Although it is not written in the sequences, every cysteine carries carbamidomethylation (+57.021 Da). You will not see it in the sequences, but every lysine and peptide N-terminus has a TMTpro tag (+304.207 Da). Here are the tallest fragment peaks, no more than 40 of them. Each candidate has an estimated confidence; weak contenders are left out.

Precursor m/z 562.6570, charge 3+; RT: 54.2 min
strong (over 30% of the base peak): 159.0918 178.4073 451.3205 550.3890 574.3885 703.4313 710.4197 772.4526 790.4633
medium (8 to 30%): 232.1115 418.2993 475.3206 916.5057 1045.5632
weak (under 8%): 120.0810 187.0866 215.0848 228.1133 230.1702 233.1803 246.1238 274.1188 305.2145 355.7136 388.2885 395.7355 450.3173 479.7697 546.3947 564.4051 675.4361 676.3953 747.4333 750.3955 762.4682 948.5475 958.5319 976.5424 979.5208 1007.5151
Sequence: LGVESWCVK [99%]
Mods: only the fixed ones; Elemental formula: C64[13C]14H126N14[15N]4O20S; Calculated mass: 1684.9468 Da; Precursor mass error: +1.4 ppm; Matched intensity: 78%; Cleavages seen: 8 of 8; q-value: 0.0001; Source protein: Protein prenyltransferase alpha subunit repeat-containing protein 1 (PTAR1, Q7Z6K3); Protein's organism: Homo sapiens; Order taken from the database: none
Ion assignments: imm W = 159.09; internal SW-CO = 246.12; internal SW = 274.12; cleaved tag = 305.21; y3++ = 355.71; b1 = 418.30; y1 = 451.32; b2 = 475.32; a3 = 546.39; y2 = 550.39; b3 = 574.39; a4 = 675.44; b4 = 703.43; y3 = 710.42; a5 = 762.47; b5-H2O = 772.45; b5 = 790.46; a6 = 948.55; b6-H2O = 958.53; b6 = 976.54

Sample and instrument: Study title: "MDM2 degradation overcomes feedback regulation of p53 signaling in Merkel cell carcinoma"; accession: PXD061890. The origin of the sample is Homo sapiens. The digesting enzyme was trypsin. These are HCD spectra acquired on Orbitrap Fusion Lumos.